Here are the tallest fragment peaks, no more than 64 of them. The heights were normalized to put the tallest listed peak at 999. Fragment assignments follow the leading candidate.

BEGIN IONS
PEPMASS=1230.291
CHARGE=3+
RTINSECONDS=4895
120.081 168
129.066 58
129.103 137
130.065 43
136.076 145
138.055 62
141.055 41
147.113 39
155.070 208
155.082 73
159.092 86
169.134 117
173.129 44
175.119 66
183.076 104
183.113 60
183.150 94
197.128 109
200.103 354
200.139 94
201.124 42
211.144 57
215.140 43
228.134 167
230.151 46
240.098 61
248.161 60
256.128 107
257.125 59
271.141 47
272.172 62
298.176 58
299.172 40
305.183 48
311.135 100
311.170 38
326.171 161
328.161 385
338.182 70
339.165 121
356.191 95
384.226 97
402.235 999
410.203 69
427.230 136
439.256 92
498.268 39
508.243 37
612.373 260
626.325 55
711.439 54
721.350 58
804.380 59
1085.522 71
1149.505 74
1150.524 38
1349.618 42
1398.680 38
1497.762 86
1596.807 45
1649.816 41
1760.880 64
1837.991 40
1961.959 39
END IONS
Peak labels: 120.081 = Imm-F, 129.103 = y1-H2O, 136.076 = Imm-Y, 147.113 = y1, 155.082 = internal-PG, 159.092 = Imm-W, 169.134 = internal-PV-CO, 173.129 = internal-TV-CO, 183.076 = b2-NH3, 183.113 = internal-TV-H2O, 183.150 = internal-PI-CO, 197.128 = internal-PV, 200.103 = b2, 200.139 = internal-QV-CO, 201.124 = internal-TV, 211.144 = internal-PI, 215.140 = internal-LT, 228.134 = internal-QV, 230.151 = y2-H2O, 248.161 = y2, 256.128 = internal-PGT, 257.125 = internal-QQ, 298.176 = y6-NH3++, 299.172 = internal-VQA, 305.183 = y3, 311.135 = b3-NH3, 326.171 = internal-PVE, 328.161 = b3, 356.191 = internal-QQV, 384.226 = y4-H2O, 402.235 = y4, 410.203 = b4-NH3, 427.230 = b4, 439.256 = internal-PVEL, 612.373 = y6, 626.325 = b6, 711.439 = y7, 1760.880 = y16
Candidate peptides:
  AQQVQAPVELYSDWLTVGHVDEFMSFVPIPGTK, 90%
Modified residues: none; Formula: C170H254N40O50S; Monoisotopic mass: 3687.8283 Da; Protein: Protein-arginine deiminase type-2 (PADI2, Q9Y2J8); Observed mass: 3687.851 Da; Order not fixed by the main ion series: A1-Q2, Q5-A6, P7-V17, G18-F26, P28-I29

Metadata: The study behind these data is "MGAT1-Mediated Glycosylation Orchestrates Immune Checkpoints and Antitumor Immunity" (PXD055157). The specimen is from Homo sapiens. Recorded for this sample: strain: MDA-MB-468; material: cell lysate; extract: anti-Flag immunopurification, on-bead digest. Protein digestion was performed with trypsin. Mass spectrometer Q Exactive Plus, fragmentation HCD.